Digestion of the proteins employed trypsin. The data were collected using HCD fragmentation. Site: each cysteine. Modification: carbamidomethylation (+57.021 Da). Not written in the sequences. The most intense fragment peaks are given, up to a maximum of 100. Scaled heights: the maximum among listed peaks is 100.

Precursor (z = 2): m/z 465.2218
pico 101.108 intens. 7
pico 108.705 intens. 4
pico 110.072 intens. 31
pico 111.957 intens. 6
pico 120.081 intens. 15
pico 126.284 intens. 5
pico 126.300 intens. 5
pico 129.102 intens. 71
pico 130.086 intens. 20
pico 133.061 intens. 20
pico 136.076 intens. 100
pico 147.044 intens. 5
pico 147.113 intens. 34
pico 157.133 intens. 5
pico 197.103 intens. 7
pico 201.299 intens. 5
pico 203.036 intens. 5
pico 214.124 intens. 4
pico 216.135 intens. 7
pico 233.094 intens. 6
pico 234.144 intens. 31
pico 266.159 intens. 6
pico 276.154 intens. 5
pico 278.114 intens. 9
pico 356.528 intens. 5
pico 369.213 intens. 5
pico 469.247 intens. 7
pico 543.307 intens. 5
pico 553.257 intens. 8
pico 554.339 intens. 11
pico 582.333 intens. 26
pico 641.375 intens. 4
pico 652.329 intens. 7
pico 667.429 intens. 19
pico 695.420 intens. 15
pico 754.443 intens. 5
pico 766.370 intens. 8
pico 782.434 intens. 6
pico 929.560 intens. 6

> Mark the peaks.
Imm-K (101.108), y1-H2O (129.102), y1-NH3 (130.086), Imm-Y (136.076), y1 (147.113), y2 (276.154), b2 (278.114), y4 (553.257), y5 (652.329), y6 (766.370)

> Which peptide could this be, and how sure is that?
YNVNYEK (very likely)

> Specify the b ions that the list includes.
b2.

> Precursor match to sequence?
The theoretical m/z is 465.2218, which gives an error of 0.0 ppm.

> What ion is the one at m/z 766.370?
The signal at m/z 766.370 is annotated y6: the last 6 residues (NVNYEK), charge 1+.

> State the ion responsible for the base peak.
Peak at m/z 136.076, assigned Imm-Y: the immonium ion of tyrosine.